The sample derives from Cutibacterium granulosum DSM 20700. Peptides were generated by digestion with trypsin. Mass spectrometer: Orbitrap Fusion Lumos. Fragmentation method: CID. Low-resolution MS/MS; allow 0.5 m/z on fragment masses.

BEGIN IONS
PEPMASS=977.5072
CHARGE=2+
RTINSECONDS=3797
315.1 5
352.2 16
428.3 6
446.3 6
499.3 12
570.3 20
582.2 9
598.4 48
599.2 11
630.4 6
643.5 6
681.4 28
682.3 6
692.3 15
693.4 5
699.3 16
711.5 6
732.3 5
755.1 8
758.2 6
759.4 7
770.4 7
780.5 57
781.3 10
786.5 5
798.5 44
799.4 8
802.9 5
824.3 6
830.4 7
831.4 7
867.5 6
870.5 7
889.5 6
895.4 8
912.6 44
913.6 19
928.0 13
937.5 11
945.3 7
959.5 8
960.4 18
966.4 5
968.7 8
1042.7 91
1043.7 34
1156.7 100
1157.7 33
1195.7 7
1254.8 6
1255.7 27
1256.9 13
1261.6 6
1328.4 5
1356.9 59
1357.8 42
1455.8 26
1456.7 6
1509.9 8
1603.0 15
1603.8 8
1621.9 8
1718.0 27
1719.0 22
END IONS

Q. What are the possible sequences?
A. VHDFVTVNPDAELALWK
Chance of being right: 0.99

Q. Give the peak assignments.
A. 1156.7 is y10, 1042.7 is y9, 1356.9 is y12, 780.5 is b7-H2O, 598.4 is b5, 798.5 is b7, 912.6 is b8, 1357.8 is y12 isotope, 1043.7 is y9 isotope, 1157.7 is y10 isotope, 681.4 is b6-H2O, 1718.0 is y15, 1255.7 is y11, 1455.8 is y13, 1719.0 is y15 isotope, 570.3 is a5, 913.6 is b8 isotope, 352.2 is b3, 699.3 is b6, 1603.0 is y14, 1256.9 is y11 isotope, 928.0 is y16++, 499.3 is b4, 599.2 is b5 isotope, 781.3 is b7-H2O isotope, 799.4 is b7 isotope, 968.7 is prec-H2O++, 1603.8 is b15-H2O, 755.1 is b14++, 1621.9 is b15, 759.4 is y6, 770.4 is a7, 1195.7 is b11, 630.4 is y5, 682.3 is b6-H2O isotope, 428.3 is y3-H2O, 446.3 is y3, 1456.7 is y13 isotope

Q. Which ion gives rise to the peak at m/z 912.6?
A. The annotation at m/z 912.6 is b8, which stands for the first 8 residues (VHDFVTVN), charge 1+.